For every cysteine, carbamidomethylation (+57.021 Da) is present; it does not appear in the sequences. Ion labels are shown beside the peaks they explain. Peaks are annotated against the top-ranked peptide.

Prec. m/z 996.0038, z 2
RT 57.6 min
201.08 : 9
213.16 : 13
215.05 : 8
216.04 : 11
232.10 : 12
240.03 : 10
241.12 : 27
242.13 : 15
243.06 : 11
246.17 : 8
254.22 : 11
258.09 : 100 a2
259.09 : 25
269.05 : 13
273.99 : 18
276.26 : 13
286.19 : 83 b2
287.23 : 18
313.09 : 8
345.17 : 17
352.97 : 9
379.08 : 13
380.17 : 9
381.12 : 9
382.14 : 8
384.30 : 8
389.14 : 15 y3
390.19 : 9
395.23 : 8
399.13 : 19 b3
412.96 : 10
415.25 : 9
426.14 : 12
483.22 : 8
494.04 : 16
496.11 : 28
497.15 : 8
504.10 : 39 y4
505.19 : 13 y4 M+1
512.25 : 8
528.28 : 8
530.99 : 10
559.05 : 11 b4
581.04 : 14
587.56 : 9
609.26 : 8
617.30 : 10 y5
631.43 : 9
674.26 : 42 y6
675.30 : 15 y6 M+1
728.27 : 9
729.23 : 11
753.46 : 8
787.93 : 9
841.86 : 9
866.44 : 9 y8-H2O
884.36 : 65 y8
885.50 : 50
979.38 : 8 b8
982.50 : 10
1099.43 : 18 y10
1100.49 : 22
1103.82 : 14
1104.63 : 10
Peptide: WVICAFDSQPIGIDIEK
Match probability: 0.99
Explained intensity: 41%
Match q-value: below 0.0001
Taxon: Bacillus subtilis
Neutral mass: 1989.993 Da

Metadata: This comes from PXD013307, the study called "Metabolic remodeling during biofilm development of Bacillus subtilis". Taxon: Bacillus subtilis subsp. subtilis NCIB 3610 = ATCC 6051 = DSM 10. The protease used was trypsin. MS2 fragmentation method: HCD. Low-resolution MS/MS; allow 0.5 m/z on fragment masses.